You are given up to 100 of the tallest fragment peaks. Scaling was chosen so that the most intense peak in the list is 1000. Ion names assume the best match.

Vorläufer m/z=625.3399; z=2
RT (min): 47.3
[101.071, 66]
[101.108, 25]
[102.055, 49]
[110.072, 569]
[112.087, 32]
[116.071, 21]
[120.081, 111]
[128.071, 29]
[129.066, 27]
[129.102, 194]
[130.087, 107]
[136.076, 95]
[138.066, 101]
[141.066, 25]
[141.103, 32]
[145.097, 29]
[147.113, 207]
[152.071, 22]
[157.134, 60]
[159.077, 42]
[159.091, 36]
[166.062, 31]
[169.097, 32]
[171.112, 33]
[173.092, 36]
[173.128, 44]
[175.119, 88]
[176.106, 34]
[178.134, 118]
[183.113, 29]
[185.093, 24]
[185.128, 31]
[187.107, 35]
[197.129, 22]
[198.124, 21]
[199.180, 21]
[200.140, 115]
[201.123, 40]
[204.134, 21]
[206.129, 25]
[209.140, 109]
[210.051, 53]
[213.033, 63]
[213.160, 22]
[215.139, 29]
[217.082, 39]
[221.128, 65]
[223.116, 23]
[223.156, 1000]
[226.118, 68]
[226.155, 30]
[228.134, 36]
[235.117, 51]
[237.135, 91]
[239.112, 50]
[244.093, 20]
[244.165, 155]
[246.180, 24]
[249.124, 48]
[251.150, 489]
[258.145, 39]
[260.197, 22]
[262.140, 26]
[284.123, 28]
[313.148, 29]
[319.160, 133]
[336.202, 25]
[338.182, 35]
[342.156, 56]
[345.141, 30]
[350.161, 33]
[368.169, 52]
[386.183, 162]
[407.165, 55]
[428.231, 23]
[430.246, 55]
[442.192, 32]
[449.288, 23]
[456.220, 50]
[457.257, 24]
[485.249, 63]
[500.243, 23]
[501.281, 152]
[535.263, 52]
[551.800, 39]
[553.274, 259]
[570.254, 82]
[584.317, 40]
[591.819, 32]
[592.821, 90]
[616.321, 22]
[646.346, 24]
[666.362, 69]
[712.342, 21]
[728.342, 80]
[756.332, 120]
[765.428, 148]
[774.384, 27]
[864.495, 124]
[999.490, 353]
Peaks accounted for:
y1 147.113
y2 262.140
y3 319.160
y4 456.220
y5 553.274
y6 666.362
y7 765.428
y8 864.495
y9++ 501.281
y10++ 551.800
b2 249.124
b3 386.183
b4 485.249
b5 584.317
y1-H2O 129.102
y1-NH3 130.087
y5-H2O 535.263
b3-H2O 368.169
b8-H2O++ 457.257
a2 221.128
HVV internal 336.202
THV internal 338.182
PHGD internal 407.165
HVVL internal 449.288
immonium K 101.108
immonium H 110.072
immonium F 120.081
Putative peptide: FTHVVLPHGDK - confident
Modified residues: none
Molecular formula: C58H88N16O15
Calculated monoisotopic mass: 1248.6615 Da
Error: +3.0 ppm
Intensity explained: 36%
Cleavages seen: 10 of 10
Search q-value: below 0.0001
Protein match: Protein YIPF (CELE_W02D9.2, C6KRN3)
Residues: 85-95
Neutral mass: 1248.665 Da
Residues the ladder does not order: none

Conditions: Organisms in this study: Caenorhabditis elegans and Homo sapiens. Cleaved with trypsin. Acquisition details: instrument Q Exactive HF, fragmentation HCD.